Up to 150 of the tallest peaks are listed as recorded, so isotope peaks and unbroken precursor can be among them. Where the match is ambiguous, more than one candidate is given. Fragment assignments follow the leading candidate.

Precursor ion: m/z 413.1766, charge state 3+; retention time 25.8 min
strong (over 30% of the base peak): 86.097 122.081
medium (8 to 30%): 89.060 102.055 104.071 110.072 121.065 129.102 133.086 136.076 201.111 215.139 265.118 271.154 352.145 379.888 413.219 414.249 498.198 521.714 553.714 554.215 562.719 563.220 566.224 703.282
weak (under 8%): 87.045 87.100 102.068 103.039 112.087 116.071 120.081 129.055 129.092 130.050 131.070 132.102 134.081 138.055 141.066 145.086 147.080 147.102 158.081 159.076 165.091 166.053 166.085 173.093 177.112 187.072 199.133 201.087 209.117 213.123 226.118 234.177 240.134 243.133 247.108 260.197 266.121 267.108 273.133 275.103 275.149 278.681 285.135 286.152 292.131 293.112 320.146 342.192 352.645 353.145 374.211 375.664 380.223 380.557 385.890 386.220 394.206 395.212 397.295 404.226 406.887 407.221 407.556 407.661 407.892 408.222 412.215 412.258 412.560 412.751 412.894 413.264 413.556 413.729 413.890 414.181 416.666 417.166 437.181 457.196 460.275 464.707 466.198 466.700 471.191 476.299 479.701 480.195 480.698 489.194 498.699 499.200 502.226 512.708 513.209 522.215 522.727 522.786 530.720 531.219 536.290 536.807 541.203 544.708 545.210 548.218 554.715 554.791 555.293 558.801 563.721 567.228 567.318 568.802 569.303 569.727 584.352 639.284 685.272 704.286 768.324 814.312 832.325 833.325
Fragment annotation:
* 166.053 = y(1) +M(+15.99)
* 437.181 = y(3) +RD
* 566.224 = y(4) +E
* 703.282 = y(5) +H
* 352.145 = y(5)(2+)
* 832.325 = y(6) +E
* 416.666 = y(6)(2+)
* 498.198 = y(7)(2+) +Y
* 562.719 = y(8)(2+) +E
* 243.133 = b(2) +IE
* 502.226 = y(4)-64
* 548.218 = y(4)-18
* 275.103 = y(4)-17(2+)
* 639.284 = y(5)-64
* 685.272 = y(5)-18
* 320.146 = y(5)-64(2+)
* 768.324 = y(6)-64
* 814.312 = y(6)-18
* 407.661 = y(6)-18(2+)
* 466.198 = y(7)-64(2+)
* 489.194 = y(7)-18(2+)
* 530.720 = y(8)-64(2+)
* 553.714 = y(8)-18(2+)
* 215.139 = a(2)
* 265.118 = internal EY-28
* 267.108 = internal EH
* 286.152 = internal ER
* 293.112 = internal EY
* 86.097 = Imm-L/I
* 102.055 = Imm-E
* 110.072 = Imm-H
* 112.087 = Imm-R-17
* 136.076 = Imm-Y
* 87.100 = Imm-L/I isotope
* 266.121 = internal EY-28 isotope
* 352.645 = y(5)(2+) isotope
* 353.145 = y(5)(2+) 2nd isotope
* 417.166 = y(6)(2+) isotope
* 466.700 = y(7)-64(2+) isotope
* 498.699 = y(7)(2+) isotope
* 499.200 = y(7)(2+) 2nd isotope
* 531.219 = y(8)-64(2+) isotope
* 554.215 = y(8)-18(2+) isotope
* 554.715 = y(8)-18(2+) 2nd isotope
* 563.220 = y(8)(2+) isotope
* 563.721 = y(8)(2+) 2nd isotope
* 567.228 = y(4) isotope
* 704.286 = y(5) isotope
* 833.325 = y(6) isotope
Hits:
#1 IEYEHERDM(+15.99) | 99%
PTMs: oxidation on M9
Molecular formula: C51H76N14O20S
Calculated mass: 1236.5081 Da
Precursor mass error: -0.1 ppm
Cleavages seen: 7 of 8
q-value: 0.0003
From protein: U1 small nuclear ribonucleoprotein 70 kDa (SNRNP70, P08621)
Taxon: Homo sapiens
Observed mass: 1236.508 Da
Residues whose order the peaks leave open: R7-D8

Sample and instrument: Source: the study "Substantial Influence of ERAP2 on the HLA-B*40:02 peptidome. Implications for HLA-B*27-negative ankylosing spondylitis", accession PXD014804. Material from Homo sapiens was analysed. Conditions of this sample: strain: HMy2.C1R transfected with HLA-B*40:02; material: B lymphoblastoid cells; extract: HLA class I-bound peptides (W6/32 immunoaffinity, acid elution). No protease step here; the peptides were measured undigested. Precursors were fragmented using HCD; instrument: Q Exactive.